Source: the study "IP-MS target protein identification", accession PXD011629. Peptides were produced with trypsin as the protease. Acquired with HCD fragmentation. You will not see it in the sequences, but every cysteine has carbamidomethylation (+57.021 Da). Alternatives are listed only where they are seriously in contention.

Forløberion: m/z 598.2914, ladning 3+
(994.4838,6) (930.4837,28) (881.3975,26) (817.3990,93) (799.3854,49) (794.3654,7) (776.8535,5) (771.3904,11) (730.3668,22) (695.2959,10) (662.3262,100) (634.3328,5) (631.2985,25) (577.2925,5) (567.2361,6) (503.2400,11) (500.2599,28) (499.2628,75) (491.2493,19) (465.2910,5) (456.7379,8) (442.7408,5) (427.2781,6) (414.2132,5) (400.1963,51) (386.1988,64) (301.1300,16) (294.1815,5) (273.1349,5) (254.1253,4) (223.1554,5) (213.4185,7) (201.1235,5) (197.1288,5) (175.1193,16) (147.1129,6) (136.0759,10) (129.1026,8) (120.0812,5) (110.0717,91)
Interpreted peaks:
| m/z | ion |
|---|---|
| 110.0717 | imm H |
| 136.0759 | imm Y |
| 175.1193 | y1+ |
| 201.1235 | internal IS |
| 254.1253 | b2-NH3+ |
| 273.1349 | internal YH-CO |
| 301.1300 | internal YH |
| 400.1963 | b6++ |
| 414.2132 | internal YHI |
| 456.7379 | b7++ |
| 491.2493 | b8-H2O++ |
| 499.2628 | b4+ |
| 503.2400 | y4-CH4SO+ |
| 567.2361 | y4+ |
| 631.2985 | y5-CH4SO+ |
| 634.3328 | a5+ |
| 662.3262 | b5+ |
| 695.2959 | y5+ |
| 730.3668 | y6-CH4SO+ |
| 771.3904 | a6+ |
| 794.3654 | y6+ |
| 799.3854 | b6+ |
| 817.3990 | y7-CH4SO+ |
| 881.3975 | y7+ |
| 930.4837 | y8-CH4SO+ |
| 994.4838 | y8+ |
Best candidate: NRLDYHISVQNM[Oxidation]MR
Est. probability: 0.50
Alternatives: NRLDYHISVQNMM[Oxidation]R [0.45]
The site of the modification is ambiguous.
Precursor neutral mass: 1791.852 Da